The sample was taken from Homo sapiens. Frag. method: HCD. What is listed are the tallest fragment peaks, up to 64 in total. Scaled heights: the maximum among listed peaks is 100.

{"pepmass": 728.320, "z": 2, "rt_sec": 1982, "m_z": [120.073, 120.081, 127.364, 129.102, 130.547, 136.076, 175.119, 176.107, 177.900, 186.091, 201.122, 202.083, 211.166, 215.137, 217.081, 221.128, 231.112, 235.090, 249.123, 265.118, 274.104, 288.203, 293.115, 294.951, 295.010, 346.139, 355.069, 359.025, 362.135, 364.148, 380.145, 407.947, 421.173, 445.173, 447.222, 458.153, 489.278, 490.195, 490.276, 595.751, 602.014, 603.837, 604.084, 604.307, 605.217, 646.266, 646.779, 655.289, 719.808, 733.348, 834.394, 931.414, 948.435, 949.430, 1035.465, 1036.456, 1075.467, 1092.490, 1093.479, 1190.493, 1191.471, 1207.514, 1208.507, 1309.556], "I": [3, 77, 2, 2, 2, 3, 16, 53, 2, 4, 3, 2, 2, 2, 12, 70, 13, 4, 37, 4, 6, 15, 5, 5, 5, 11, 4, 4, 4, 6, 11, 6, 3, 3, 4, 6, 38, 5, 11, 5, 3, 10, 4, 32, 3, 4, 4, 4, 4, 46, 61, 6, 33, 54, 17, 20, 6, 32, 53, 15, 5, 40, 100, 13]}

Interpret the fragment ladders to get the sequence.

The neutral mass of the precursor (m/z 728.320, 2+) is 1454.625 Da.

From the C-terminus, the y series, with water plus one proton (19.018) as its origin:
y1 175.119: +156.101 = R
y2 288.203: +113.084 = L/I
y4 489.278: +201.075 = a gap that may be N + S (this step gives no order)
y5 604.307: +115.029 = D
y6 733.348: +129.041 = E
y7 834.394: +101.046 = T
y8 948.435: +114.041 = N
y9 1035.465: +87.030 = S
y10 1092.490: +57.025 = G
y11 1207.514: +115.024 = D
Subtracting the last y ion from MH+: 248.12 = a gap that may be F + T (this step gives no order)

Series: b; read from: N-terminus; start: a proton (1.007):
b2 249.123: +248.116 = a gap that may be F + T (this step gives no order)
b3 364.148: +115.025 = D
b4 421.173: +57.025 = G

Together the steps give [248.116]DGSNTED[201.075]LR, with each open stretch written as its mass. Leu and Ile weigh the same, so both are written L.

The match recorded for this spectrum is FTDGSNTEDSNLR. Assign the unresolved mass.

- FT: calculated 248.116, observed 248.116
- SN: calculated 201.075, observed 201.075
The peptide's calculated mass is 1454.627 Da.

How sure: very strong, 99%
Annotated peaks:
175.12  y1
288.20  y2
489.28  y4
604.31  y5
733.35  y6
834.39  y7
948.44  y8
1035.47  y9
1092.49  y10
1207.51  y11
249.12  b2
364.15  b3
421.17  b4
931.41  y8-17
1075.47  y10-17
1190.49  y11-17
595.75  y11-17(2+)
646.27  y12-17(2+)
231.11  b2-18
346.14  b3-18
490.20  b5-18
605.22  b6-17
221.13  a2
719.81  p-17(2+)
202.08  SN internal
217.08  TD internal
274.10  TDG internal
120.08  imm F